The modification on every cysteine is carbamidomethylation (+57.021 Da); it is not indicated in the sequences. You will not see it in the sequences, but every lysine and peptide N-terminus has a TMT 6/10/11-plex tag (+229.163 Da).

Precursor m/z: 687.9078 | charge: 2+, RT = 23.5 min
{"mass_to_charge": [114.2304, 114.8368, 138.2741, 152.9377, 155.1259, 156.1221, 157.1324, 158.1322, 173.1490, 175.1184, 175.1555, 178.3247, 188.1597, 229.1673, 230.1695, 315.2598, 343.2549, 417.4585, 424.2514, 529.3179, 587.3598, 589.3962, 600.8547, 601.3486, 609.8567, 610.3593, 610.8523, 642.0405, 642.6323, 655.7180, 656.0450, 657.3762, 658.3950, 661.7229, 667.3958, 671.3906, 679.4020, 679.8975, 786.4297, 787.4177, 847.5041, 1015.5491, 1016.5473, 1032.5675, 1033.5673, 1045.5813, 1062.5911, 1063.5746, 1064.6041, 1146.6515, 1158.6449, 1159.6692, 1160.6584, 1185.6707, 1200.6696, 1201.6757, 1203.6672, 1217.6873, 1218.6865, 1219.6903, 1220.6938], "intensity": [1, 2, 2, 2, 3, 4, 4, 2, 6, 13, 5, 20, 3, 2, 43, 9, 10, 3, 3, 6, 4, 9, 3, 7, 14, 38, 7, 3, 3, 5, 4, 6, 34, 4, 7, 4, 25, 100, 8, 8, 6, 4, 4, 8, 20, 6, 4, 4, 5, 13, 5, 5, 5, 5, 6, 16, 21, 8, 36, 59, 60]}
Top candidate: LGEQEGKR
Estimated probability: 0.90
Modifications: only the fixed ones; Matched intensity: 20%; Cleavages seen: 5 of 7; Source protein: Importin subunit alpha-7 (KPNA6, O60684); Precursor neutral mass: 1373.801 Da; Stretches of unproven order: G2-E3, G6-K7
Matched peaks: {"y1": 175.12, "whole tag": 230.17, "a1": 315.26, "b1": 343.25, "b3": 529.32, "y3": 589.40, "b7^2": 600.85, "b4": 657.38, "prec-NH3^2": 679.40, "b5": 786.43, "y7-NH3": 1015.55, "y7-NH3 M+1": 1016.55, "y7": 1032.57}

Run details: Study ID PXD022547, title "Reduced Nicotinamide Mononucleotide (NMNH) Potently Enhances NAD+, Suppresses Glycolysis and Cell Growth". Taxonomy: Homo sapiens. The study tests whether reduced nicotinamide mononucleotide (NMNH) raises NAD+ and NADH more strongly than NMN and how it affects glycolysis, the TCA cycle and cell growth. Proteomics of human cultured cells treated with NMNH or control used TMT sixplex labelling, so each run holds a mix of conditions, apparently split into HPLC fractions. Conditions of this sample: material: cultured cells. Digested with trypsin. Spectra were acquired by HCD fragmentation; the instrument was Orbitrap Fusion Lumos.